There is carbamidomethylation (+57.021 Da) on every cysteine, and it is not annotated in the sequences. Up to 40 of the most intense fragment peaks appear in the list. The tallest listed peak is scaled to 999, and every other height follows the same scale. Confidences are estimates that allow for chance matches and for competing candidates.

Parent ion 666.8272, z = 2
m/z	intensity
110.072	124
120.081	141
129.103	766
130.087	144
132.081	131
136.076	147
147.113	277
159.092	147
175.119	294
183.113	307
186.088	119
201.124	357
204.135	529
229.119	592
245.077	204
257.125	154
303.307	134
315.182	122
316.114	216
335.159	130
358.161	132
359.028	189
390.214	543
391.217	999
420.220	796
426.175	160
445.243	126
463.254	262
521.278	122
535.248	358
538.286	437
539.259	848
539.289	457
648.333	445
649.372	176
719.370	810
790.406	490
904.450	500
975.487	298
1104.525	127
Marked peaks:
175.119 y_1
201.124 a_2
229.119 b_2
257.125 internal ANA
315.182 y_3-H2O
316.114 internal DEA
358.161 b_3
420.220 y_4
535.248 y_5
648.333 y_6
719.370 y_7
790.406 y_8
904.450 y_9
975.487 y_10
1104.525 y_11
Match: LDEANAALDSASR
Probability correct: 0.99
Alternative assignments: none
Theoretical neutral mass: 1331.6317 Da
Precursor error: +6.1 ppm
Share of listed intensity explained: 43%
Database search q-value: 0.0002
Protein match: Thyroid hormone receptor interactor 11 (Trip11, B2RY51)
Organism: Mus musculus

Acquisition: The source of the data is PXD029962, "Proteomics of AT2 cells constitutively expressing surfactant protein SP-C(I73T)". Taxonomy: Mus musculus. Recorded for this sample: strain: C57BL/6J; material: isolated lung alveolar type 2 cells; genotype: Sftpc I73T knock-in (I73T/CreERT). For digestion, trypsin was used. MS/MS on Q Exactive HF, fragmentation by HCD.